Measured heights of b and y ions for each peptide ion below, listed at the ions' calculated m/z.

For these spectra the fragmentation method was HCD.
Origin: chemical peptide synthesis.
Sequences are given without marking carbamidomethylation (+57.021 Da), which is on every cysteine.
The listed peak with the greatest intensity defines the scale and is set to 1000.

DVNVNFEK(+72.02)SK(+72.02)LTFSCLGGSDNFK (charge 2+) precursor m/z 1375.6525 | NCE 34
mass=147.113;height=73 y1,
mass=215.103;height=430 b2,
mass=294.181;height=130 y2,
mass=329.146;height=1000 b3,
mass=408.224;height=296 y3,
mass=428.214;height=248 b4,
mass=523.251;height=136 y4,
mass=542.257;height=48 b5,
mass=610.283;height=146 y5,
mass=667.305;height=280 y6,
mass=689.325;height=148 b6,
mass=724.326;height=771 y7,
mass=818.368;height=69 b7,
mass=837.410;height=337 y8,
mass=866.914;height=103 y15++,
mass=966.972;height=30 y16++,
mass=1018.484;height=70 b8,
mass=1105.516;height=33 b9,
mass=1231.541;height=66 y11

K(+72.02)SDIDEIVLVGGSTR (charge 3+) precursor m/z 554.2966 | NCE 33
mass=175.119;height=90 y1,
mass=276.167;height=12 y2,
mass=288.155;height=26 b2,
mass=288.659;height=25 y6++,
mass=316.150;height=10 b5++,
mass=363.199;height=18 y3,
mass=380.672;height=12 b6++,
mass=403.182;height=67 b3,
mass=420.220;height=157 y4,
mass=437.214;height=16 b7++,
mass=477.242;height=1000 y5,
mass=486.748;height=21 b8++,
mass=516.266;height=55 b4,
mass=576.310;height=581 y6,
mass=631.293;height=79 b5,
mass=689.394;height=390 y7,
mass=760.336;height=300 b6,
mass=788.462;height=108 y8,
mass=873.420;height=265 b7,
mass=972.488;height=101 b8,
mass=1085.573;height=17 b9

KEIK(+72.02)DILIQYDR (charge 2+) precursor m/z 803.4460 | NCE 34
mass=175.119;height=1000 y1,
mass=258.145;height=194 b2,
mass=371.229;height=173 b3,
mass=453.209;height=112 y3,
mass=571.345;height=97 b4,
mass=581.268;height=267 y4,
mass=686.372;height=146 b5,
mass=694.352;height=189 y5,
mass=807.436;height=266 y6,
mass=920.520;height=346 y7,
mass=1035.547;height=613 y8,
mass=1235.663;height=486 y9,
mass=1348.747;height=387 y10,
mass=1477.790;height=296 y11

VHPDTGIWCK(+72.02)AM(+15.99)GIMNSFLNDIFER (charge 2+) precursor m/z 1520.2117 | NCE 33
mass=175.119;height=886 y1,
mass=237.135;height=251 b2,
mass=451.230;height=380 y3,
mass=564.314;height=1000 y4,
mass=679.341;height=175 y5,
mass=793.384;height=461 y6

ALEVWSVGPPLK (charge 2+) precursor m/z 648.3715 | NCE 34
mass=147.113;height=336 y1,
mass=185.128;height=1000 b2,
mass=260.197;height=58 y2,
mass=314.171;height=734 b3,
mass=357.250;height=158 y3,
mass=413.239;height=47 b4,
mass=454.302;height=824 y4,
mass=511.324;height=896 y5,
mass=610.392;height=315 y6,
mass=697.424;height=636 y7,
mass=883.504;height=907 y8,
mass=982.572;height=511 y9,
mass=1111.615;height=290 y10

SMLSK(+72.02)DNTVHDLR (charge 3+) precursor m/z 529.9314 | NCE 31
mass=175.119;height=929 y1,
mass=219.080;height=581 b2,
mass=270.648;height=179 y4++,
mass=288.203;height=1000 y2,
mass=332.164;height=23 b3,
mass=370.706;height=30 y6++,
mass=403.230;height=191 y3,
mass=419.196;height=52 b4,
mass=427.728;height=142 y7++,
mass=485.241;height=204 y8++,
mass=540.289;height=403 y4,
mass=585.299;height=285 y9++,
mass=628.815;height=619 y10++,
mass=639.357;height=360 y5,
mass=685.357;height=305 y11++,
mass=734.339;height=14 b6,
mass=740.405;height=101 y6,
mass=750.877;height=17 y12++,
mass=854.448;height=239 y7,
mass=969.475;height=402 y8,
mass=1169.591;height=32 y9

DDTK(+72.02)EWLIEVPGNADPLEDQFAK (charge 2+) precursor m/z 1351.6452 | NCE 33
mass=147.113;height=199 y1,
mass=493.277;height=216 y4,
mass=661.268;height=385 b5,
mass=847.347;height=356 b6,
mass=947.483;height=1000 y8,
mass=960.431;height=304 b7,
mass=1401.664;height=975 y13

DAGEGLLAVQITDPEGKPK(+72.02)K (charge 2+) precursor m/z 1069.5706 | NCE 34
mass=147.113;height=105 y1,
mass=187.071;height=258 b2,
mass=244.093;height=283 b3,
mass=347.229;height=98 y2,
mass=373.135;height=52 b4,
mass=430.157;height=138 b5,
mass=444.282;height=800 y3,
mass=543.241;height=168 b6,
mass=572.377;height=81 y4,
mass=629.398;height=237 y5,
mass=656.325;height=149 b7,
mass=727.362;height=173 b8,
mass=855.493;height=1000 y7,
mass=970.520;height=96 y8,
mass=1071.568;height=273 y9,
mass=1184.652;height=260 y10,
mass=1312.711;height=181 y11,
mass=1411.779;height=213 y12,
mass=1482.816;height=225 y13,
mass=1595.900;height=82 y14

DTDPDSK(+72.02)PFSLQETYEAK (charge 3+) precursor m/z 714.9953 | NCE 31
mass=147.113;height=967 y1,
mass=217.082;height=949 b2,
mass=218.150;height=712 y2,
mass=332.109;height=489 b3,
mass=347.193;height=509 y3,
mass=429.162;height=47 b4,
mass=464.698;height=122 b8++,
mass=510.256;height=639 y4,
mass=534.764;height=162 y9++,
mass=608.298;height=503 y10++,
mass=611.304;height=261 y5,
mass=656.825;height=293 y11++,
mass=740.346;height=1000 y6,
mass=817.365;height=78 b14++,
mass=831.337;height=493 b7,
mass=868.405;height=950 y7,
mass=981.489;height=679 y8,
mass=1075.458;height=214 b9,
mass=1162.490;height=204 b10,
mass=1215.589;height=364 y10,
mass=1312.642;height=241 y11

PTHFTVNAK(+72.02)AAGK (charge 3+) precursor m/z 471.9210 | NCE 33
mass=147.113;height=490 y1,
mass=199.108;height=83 b2,
mass=204.134;height=559 y2,
mass=275.171;height=643 y3,
mass=292.645;height=284 b5++,
mass=309.184;height=102 y6++,
mass=336.167;height=317 b3,
mass=346.208;height=1000 y4,
mass=483.235;height=256 b4,
mass=546.325;height=496 y5,
mass=584.283;height=280 b5,
mass=617.362;height=398 y6,
mass=683.351;height=142 b6,
mass=731.405;height=479 y7,
mass=830.473;height=100 y8,
mass=868.431;height=241 b8

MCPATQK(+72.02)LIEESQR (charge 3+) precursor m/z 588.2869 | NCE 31
mass=175.119;height=265 y1,
mass=195.608;height=49 y3++,
mass=303.178;height=47 y2,
mass=390.210;height=276 y3,
mass=519.252;height=278 y4,
mass=558.283;height=35 b9++,
mass=648.295;height=1000 y5,
mass=736.391;height=45 y12++,
mass=761.379;height=819 y6,
mass=794.871;height=27 b13++,
mass=874.463;height=287 y7,
mass=1074.579;height=48 y8,
mass=1202.638;height=59 y9,
mass=1303.685;height=18 y10

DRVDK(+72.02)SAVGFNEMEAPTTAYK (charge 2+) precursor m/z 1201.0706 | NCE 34
mass=147.113;height=285 y1,
mass=310.176;height=649 y2,
mass=381.213;height=399 y3,
mass=482.261;height=452 y4,
mass=486.231;height=503 b4,
mass=680.361;height=1000 y6,
mass=686.347;height=202 b5,
mass=695.833;height=220 b12++,
mass=751.398;height=247 y7,
mass=844.416;height=329 b7,
mass=943.484;height=763 b8,
mass=1000.506;height=290 b9,
mass=1011.482;height=106 y9,
mass=1147.574;height=269 b10,
mass=1261.617;height=214 b11,
mass=1390.660;height=498 b12,
mass=1458.657;height=238 y13,
mass=1521.700;height=229 b13,
mass=1650.743;height=810 b14,
mass=1721.780;height=628 b15,
mass=1919.880;height=109 b17